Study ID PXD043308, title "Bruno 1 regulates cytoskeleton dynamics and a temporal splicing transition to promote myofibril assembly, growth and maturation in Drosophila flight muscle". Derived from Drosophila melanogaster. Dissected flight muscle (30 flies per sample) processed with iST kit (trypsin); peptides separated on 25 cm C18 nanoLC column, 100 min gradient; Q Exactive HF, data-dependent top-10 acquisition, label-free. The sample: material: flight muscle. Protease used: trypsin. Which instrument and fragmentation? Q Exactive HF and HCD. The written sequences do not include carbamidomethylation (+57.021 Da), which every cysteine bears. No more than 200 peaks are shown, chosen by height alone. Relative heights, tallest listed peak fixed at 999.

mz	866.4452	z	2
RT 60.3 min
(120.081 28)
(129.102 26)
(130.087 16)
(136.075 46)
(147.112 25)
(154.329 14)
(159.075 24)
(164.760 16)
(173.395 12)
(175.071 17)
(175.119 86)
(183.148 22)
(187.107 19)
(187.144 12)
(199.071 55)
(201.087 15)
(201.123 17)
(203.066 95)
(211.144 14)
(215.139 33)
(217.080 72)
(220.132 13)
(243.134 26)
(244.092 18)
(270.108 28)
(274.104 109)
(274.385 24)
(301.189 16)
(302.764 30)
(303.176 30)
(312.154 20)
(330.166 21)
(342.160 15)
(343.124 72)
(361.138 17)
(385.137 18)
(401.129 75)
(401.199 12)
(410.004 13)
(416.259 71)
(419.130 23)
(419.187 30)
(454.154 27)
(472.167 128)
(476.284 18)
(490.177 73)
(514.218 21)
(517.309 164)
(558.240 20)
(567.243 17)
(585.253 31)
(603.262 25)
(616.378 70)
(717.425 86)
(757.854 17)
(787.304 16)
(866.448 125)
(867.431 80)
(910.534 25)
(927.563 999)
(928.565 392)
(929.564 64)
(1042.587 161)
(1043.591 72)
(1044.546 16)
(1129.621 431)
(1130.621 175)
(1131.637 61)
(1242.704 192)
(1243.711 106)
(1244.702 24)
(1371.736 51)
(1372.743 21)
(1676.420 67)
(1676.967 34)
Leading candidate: SDASELSDPLTVTLQR
Assignment confidence: almost certain
Elemental formula: C72H122N20O29; Theoretical neutral mass: 1730.8687 Da; Bonds covered: 13 of 15; Protein match: Myomesin and myosin binding protein (MnM, Q9VZT8); Position in protein: 117-132; Neutral mass: 1730.876 Da
Annotation:
y1 175.119
y2 303.176
y3 416.259
y4 517.309
y5 616.378
y6 717.425
y8 927.563
y9 1042.587
y10 1129.621
y11 1242.704
y12 1371.736
b2 203.066
b3 274.104
b4 361.138
b5 490.177
b6 603.262
y8-NH3 910.534
b4-H2O 343.124
b5-H2O 472.167
b6-H2O 585.253
b8-H2O 787.304
a2 175.071
int(AS) 159.075
int(PL-CO) 183.148
int(LT-CO) 187.144
int(SE-H2O) 199.071
int(LS) 201.123
int(PL) 211.144
int(LT) 215.139
int(SE) 217.080
int(EL) 243.134
int(SEL-H2O) 312.154
int(SEL) 330.166
y8 M+1 928.565
y8 M+2 929.564
y9 M+1 1043.591
y10 M+1 1130.621
y11 M+1 1243.711
y12 M+1 1372.743